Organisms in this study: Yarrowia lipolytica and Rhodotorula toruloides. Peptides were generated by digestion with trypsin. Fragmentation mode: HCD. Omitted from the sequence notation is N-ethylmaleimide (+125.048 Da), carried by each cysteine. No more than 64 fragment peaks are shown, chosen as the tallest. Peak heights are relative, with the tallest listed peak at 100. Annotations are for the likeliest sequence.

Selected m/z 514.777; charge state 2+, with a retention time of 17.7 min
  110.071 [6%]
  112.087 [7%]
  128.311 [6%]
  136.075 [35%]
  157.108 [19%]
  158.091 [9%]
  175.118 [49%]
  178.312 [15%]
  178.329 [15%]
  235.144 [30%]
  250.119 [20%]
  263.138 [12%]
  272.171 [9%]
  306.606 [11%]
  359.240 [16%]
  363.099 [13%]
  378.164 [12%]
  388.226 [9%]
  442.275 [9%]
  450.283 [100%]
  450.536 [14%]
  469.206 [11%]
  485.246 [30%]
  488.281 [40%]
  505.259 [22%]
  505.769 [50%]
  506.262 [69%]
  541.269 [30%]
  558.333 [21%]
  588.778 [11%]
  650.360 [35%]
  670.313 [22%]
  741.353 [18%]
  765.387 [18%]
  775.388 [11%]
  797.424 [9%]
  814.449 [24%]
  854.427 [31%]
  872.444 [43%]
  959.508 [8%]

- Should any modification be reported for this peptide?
  No, none to report.

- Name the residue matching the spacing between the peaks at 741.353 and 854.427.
  The spacing comes out at 113.074. That corresponds to leucine or isoleucine (L/I), residue mass 113.084.

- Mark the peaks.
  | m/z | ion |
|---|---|
| 112.087 | imm(R-NH3) |
| 157.108 | y1-H2O+ |
| 158.091 | y1-NH3+ |
| 175.118 | y1+ |
| 359.240 | y3+ |
| 488.281 | y4+ |
| 505.769 | p-H2O++ |
| 506.262 | p-NH3++ |
| 541.269 | b5+ |
| 670.313 | b6+ |
| 741.353 | b7+ |
| 775.388 | y7+ |
| 854.427 | b8+ |
| 872.444 | y8+ |

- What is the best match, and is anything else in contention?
  RPTADEALR, 0.99

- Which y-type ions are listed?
  y1, y3, y4, y7 and y8.